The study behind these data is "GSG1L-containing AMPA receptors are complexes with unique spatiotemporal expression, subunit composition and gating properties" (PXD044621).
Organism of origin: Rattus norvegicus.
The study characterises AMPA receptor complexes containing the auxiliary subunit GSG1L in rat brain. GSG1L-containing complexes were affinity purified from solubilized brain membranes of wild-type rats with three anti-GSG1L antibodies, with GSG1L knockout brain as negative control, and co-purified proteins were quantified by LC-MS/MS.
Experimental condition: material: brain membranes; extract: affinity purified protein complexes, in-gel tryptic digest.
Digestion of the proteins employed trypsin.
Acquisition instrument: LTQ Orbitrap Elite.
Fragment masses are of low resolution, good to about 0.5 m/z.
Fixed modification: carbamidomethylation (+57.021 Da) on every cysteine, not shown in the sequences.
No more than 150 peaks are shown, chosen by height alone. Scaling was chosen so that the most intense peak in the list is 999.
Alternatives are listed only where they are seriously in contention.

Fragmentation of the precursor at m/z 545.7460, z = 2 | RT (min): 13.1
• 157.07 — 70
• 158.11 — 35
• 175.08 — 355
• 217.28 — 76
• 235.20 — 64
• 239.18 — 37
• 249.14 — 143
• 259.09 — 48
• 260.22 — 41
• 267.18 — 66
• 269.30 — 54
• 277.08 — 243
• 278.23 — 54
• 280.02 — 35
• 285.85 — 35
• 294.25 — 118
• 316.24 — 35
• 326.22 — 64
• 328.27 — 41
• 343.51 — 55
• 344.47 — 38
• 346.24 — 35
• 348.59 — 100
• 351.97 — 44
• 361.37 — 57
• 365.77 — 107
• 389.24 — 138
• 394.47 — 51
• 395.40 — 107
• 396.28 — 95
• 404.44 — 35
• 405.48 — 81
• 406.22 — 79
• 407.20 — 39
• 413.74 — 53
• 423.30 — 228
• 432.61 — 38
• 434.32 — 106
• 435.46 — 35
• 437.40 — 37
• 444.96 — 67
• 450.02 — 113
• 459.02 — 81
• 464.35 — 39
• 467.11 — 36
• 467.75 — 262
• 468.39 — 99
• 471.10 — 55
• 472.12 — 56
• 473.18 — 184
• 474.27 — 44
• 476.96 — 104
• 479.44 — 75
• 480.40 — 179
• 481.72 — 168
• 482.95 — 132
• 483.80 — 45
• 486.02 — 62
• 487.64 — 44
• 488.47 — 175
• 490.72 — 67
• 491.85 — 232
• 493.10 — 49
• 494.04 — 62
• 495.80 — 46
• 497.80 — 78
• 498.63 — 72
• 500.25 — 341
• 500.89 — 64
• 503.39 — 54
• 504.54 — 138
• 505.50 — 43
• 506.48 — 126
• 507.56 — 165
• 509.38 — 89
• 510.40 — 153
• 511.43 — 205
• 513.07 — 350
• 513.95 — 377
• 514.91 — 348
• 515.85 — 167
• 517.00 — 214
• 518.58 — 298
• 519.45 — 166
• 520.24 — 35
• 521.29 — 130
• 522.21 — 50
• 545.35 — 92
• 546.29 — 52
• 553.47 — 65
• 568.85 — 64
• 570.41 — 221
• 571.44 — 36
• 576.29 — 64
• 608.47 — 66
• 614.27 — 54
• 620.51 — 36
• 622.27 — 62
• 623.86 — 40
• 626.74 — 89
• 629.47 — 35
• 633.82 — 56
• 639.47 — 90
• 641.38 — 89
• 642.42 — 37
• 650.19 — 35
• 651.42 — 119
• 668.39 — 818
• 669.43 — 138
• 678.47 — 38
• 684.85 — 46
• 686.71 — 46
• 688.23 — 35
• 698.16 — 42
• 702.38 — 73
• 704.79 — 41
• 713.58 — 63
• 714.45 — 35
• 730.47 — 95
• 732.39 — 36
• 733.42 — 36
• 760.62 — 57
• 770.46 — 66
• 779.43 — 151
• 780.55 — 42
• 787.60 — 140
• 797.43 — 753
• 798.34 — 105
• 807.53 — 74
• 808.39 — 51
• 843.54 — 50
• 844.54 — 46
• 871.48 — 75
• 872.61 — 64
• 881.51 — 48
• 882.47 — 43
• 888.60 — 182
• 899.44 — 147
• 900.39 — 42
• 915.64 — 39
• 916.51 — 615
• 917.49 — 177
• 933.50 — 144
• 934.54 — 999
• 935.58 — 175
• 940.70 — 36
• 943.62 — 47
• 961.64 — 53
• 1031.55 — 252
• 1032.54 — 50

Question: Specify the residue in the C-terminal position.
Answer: R, arginine.

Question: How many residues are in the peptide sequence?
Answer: Length: 8 residues.

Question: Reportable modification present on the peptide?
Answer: No, nothing to report.

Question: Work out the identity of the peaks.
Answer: 175.08 y1 +R, 361.37 y3 +GE, 521.29 y4 +C, 668.39 y5 +F, 797.43 y6 +E, 934.54 y7 +H, 467.75 y7++, 294.25 b2 +RH, 423.30 b3 +E, 570.41 b4 +F, 730.47 b5 +C, 916.51 b7 +GE, 779.43 y6-H2O, 406.22 b3-NH3, 899.44 b7-NH3, 395.40 a3, 522.21 y4 M+1, 571.44 b4 M+1, 669.43 y5 M+1, 780.55 y6-H2O M+1, 798.34 y6 M+1, 900.39 b7-NH3 M+1, 935.58 y7 M+1

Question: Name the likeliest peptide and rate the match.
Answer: RHEFCGER [very high]

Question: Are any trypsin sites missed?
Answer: Yes: after R1 (1 in all).

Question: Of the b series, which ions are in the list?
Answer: b2, b3, b4, b5 and b7.

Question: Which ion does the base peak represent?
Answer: The peak at m/z 934.54 is the ion y7, which here means the last 7 residues (HEFCGER), charge 1+.

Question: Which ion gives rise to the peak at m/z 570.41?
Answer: That's b4 at m/z 570.41, in other words the first 4 residues (RHEF), charge 1+.